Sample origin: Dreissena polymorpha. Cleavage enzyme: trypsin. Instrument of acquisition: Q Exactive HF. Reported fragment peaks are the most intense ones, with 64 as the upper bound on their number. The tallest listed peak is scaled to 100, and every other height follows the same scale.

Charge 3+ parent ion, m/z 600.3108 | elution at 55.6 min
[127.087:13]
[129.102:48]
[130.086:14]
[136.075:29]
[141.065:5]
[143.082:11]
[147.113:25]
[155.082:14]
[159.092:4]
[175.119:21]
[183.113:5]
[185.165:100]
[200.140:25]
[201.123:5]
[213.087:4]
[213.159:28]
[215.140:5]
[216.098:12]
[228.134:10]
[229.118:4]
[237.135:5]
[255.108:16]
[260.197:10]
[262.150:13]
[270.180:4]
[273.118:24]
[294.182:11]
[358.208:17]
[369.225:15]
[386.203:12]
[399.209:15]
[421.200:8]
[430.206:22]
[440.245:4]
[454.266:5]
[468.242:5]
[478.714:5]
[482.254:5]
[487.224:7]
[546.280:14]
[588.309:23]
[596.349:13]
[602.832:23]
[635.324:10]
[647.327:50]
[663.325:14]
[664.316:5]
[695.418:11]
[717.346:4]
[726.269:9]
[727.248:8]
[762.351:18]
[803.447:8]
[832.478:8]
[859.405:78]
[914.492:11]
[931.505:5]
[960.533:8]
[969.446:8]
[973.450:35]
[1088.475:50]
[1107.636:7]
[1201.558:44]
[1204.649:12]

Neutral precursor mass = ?
1797.911 Da. Working: subtract the proton mass 1.00728 from the m/z, then multiply by 3.

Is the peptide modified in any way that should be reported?
No, none.

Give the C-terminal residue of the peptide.
R, that is, arginine.

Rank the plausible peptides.
IVGTNILDNPDTFHSR
Est. probability: 99%

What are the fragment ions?
175.119 is y1, 185.165 is a2, 200.140 is int NI-CO, 201.123 is int LD-CO, 213.087 is int PD, 213.159 is b2, 216.098 is int TN, 228.134 is int NI, 229.118 is int LD, 255.108 is int GTN-H2O, 262.150 is y2, 270.180 is b3, 273.118 is int GTN, 386.203 is int GTNI, 399.209 is y3, 421.200 is y7-H2O^2, 430.206 is y7^2, 468.242 is b5-NH3, 478.714 is y8-NH3^2, 487.224 is y8^2, 546.280 is y4, 647.327 is y5, 762.351 is y6, 859.405 is y7, 973.450 is y8, 1088.475 is y9, 1201.558 is y10

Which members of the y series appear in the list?
y1, y2, y3, y4, y5, y6, y7, y8, y9 and y10.